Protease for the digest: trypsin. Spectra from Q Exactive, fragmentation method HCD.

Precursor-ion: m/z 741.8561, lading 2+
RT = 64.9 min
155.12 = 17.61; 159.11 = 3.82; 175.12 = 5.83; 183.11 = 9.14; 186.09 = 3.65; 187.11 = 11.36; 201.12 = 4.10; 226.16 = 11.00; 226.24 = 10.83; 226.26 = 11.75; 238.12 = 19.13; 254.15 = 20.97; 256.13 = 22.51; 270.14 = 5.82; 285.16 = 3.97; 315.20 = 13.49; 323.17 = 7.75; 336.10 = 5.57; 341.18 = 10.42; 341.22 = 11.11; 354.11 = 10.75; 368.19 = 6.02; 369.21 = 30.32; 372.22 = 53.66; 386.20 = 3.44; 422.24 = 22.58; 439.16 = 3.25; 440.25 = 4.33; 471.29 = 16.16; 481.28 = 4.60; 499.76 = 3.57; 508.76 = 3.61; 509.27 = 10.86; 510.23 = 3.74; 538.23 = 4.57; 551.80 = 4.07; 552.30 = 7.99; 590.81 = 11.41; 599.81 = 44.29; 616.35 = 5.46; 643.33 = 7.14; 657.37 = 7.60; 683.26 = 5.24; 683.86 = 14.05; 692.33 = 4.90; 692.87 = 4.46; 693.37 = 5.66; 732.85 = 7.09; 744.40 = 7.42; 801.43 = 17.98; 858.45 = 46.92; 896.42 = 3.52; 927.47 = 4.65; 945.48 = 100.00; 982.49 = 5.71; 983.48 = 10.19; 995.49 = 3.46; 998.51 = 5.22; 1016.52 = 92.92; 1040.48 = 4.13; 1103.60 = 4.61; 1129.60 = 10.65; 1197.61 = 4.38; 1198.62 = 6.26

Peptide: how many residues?
Length: 15 residues.

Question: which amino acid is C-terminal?
It is lysine (K).

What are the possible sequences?
VSS(+79.97)IASGGSWVGPAK, 99%

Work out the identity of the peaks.
159.11 (a2) | 187.11 (b2) | 201.12 (y2-NH3) | 254.15 (int. VGP) | 256.13 (b3-H3PO4) | 315.20 (y3) | 336.10 (b3-H2O) | 354.11 (b3) | 369.21 (b4-H3PO4) | 372.22 (y4) | 439.16 (int. SS(+79.97)IA) | 440.25 (b5-H3PO4) | 471.29 (y5) | 499.76 (y11-H2O++) | 508.76 (y11++) | 510.23 (a5) | 538.23 (b5) | 599.81 (y13-H3PO4++) | 643.33 (y14-H3PO4++) | 657.37 (y6) | 732.85 (prec-H2O++) | 744.40 (y7) | 801.43 (y8) | 858.45 (y9) | 927.47 (y10-H2O) | 945.48 (y10) | 998.51 (y11-H2O) | 1016.52 (y11) | 1129.60 (y12) | 1198.62 (y13-H3PO4)

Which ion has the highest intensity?
That peak, m/z 945.48, is y10: the last 10 residues (SGGSWVGPAK), charge 1+.

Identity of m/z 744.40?
The peak at m/z 744.40 is the ion y7, which here means the last 7 residues (SWVGPAK), charge 1+.